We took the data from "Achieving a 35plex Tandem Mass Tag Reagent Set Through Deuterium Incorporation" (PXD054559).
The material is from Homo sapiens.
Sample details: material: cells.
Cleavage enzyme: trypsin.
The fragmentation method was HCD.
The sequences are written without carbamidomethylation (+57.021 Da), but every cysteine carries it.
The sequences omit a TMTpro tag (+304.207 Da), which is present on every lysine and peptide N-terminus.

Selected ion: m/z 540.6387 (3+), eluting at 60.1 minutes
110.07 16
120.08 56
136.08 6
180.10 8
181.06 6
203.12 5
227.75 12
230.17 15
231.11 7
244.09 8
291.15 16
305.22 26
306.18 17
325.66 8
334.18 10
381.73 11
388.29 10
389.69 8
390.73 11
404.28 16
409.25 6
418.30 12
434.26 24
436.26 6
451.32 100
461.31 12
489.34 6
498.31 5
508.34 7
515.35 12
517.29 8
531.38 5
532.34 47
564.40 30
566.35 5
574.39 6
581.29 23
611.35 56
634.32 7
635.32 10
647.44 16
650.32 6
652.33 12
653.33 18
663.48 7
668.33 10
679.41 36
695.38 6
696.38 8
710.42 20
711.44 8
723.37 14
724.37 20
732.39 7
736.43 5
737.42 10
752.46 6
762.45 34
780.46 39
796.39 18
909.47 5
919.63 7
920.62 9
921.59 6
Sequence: EM(ox)SQLM(ox)LK - 99%
Modifications: oxidation on M2 and oxidation on M6
Molecular formula: C57[13C]14H124N12[15N]4O21S2
Monoisotopic mass: 1618.8919 Da
Precursor error: +1.4 ppm
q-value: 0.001
Protein: SWI/SNF-related matrix-associated actin-dependent regulator of chromatin subfamily A containing DEAD/H box 1 (SMARCAD1, Q9H4L7)
Protein positions: 799-806
Protein's organism: Homo sapiens
Residues whose order the peaks leave open: none
Fragment ions: whole tag 305.22 | b1 434.26 | y1 451.32 | b2-64 517.29 | y2 564.40 | b2 581.29 | y3-64 647.44 | b3-18 650.32 | b3 668.33 | y3 711.44 | b4-64 732.39 | b4 796.39 | b5 909.47